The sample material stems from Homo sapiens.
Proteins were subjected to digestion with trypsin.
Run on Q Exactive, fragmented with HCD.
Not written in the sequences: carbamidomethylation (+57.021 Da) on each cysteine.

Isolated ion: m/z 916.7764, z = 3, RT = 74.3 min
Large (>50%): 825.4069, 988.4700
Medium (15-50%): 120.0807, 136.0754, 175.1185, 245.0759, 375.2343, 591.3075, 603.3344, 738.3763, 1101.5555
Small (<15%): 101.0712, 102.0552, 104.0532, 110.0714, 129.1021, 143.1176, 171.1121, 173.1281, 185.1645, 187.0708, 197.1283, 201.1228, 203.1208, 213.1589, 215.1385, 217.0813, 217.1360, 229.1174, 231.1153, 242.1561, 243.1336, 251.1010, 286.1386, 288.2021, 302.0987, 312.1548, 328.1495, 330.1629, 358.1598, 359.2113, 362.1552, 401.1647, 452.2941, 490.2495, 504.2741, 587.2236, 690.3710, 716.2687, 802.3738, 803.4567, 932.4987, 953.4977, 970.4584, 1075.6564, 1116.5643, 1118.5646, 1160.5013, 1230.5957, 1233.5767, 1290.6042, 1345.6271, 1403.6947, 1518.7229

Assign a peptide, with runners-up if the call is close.
KMVMISLEGEDGLDEIYSFSESLR
ID confidence: 99%

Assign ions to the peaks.
ion	m/z
y1 +R	175.1185
y2 +L	288.2021
y3 +S	375.2343
y4 +E	504.2741
y5 +S	591.3075
y6 +F	738.3763
y7 +S	825.4069
y8 +Y	988.4700
y9 +I	1101.5555
y10 +E	1230.5957
y11 +D	1345.6271
b3 +KMV	359.2113
b4 +M	490.2495
b5 +I	603.3344
b6 +S	690.3710
b7 +L	803.4567
b8 +E	932.4987
b10 +GE	1118.5646
b11 +D	1233.5767
b12 +G	1290.6042
b13 +L	1403.6947
b14 +D	1518.7229
y8-H2O	970.4584
int. GL-CO	143.1176
int. GL	171.1121
int. IS-CO	173.1281
int. EG	187.0708
int. IS	201.1228
int. MV-CO	203.1208
int. LE-CO	215.1385
int. SE	217.0813
int. LD	229.1174
int. MV	231.1153
int. LE	243.1336
int. ED	245.0759
int. YS	251.1010
int. DGL	286.1386
int. GED	302.0987
int. SLE-H2O	312.1548
int. SLE	330.1629
int. LDE	358.1598
int. MVM	362.1552
int. DGLD	401.1647
Imm-E	102.0552
Imm-M	104.0532
Imm-F	120.0807
Imm-Y	136.0754

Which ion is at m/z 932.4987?
m/z 932.4987 is labelled b8, which refers to the first 8 residues (KMVMISLE), charge 1+.

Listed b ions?
b3, b4, b5, b6, b7, b8, b10, b11, b12, b13 and b14.

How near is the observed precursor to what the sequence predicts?
Against the calculated m/z of 916.7751, the error is +1.4 ppm.

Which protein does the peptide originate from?
X-ray repair cross-complementing protein 5 (XRCC5, P13010), residues 209 to 232.